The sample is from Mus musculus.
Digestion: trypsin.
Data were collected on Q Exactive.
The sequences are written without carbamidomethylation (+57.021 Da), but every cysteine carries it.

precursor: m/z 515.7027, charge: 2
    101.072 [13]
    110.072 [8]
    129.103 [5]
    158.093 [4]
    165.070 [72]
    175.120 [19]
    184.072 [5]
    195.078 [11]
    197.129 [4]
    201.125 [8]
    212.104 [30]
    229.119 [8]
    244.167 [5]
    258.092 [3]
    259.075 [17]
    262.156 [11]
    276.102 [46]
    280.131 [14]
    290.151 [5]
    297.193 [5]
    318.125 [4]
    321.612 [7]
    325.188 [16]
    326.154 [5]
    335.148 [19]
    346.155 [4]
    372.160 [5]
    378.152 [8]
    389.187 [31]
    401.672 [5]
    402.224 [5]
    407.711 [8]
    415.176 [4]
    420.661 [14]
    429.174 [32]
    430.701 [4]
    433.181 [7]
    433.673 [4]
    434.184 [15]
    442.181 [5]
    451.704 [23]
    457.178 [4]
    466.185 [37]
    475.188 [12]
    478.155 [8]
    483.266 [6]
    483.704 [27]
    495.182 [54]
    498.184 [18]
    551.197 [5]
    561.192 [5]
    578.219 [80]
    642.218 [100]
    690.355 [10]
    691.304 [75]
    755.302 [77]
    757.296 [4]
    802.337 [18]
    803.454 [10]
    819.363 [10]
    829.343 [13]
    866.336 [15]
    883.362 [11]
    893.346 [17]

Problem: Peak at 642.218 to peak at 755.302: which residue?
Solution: The residue matching the gap of 113.084 is leucine or isoleucine (L/I), residue mass 113.084.

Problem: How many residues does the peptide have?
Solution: Its length is 7 residues.

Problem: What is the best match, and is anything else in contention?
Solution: M(ox)QIM(ox)CCR
Match confidence: almost certain, 99%

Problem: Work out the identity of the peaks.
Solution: 101.072 [immonium Q]; 158.093 [y1-NH3]; 175.120 [y1]; 212.104 [b2-CH4SO]; 258.092 [b2-H2O]; 259.075 [b2-NH3]; 276.102 [b2]; 318.125 [y2-NH3]; 321.612 [y4^2]; 325.188 [b3-CH4SO]; 335.148 [y2]; 346.155 [y5-CH4SO^2]; 372.160 [b3-NH3]; 378.152 [y5^2]; 389.187 [b3]; 433.673 [y6-NH3^2]; 442.181 [y6^2]; 478.155 [y3-NH3]; 483.704 [parent-CH4SO^2]; 495.182 [y3]; 578.219 [y4-CH4SO]; 642.218 [y4]; 691.304 [y5-CH4SO]; 755.302 [y5]; 819.363 [y6-CH4SO]; 866.336 [y6-NH3]; 883.362 [y6]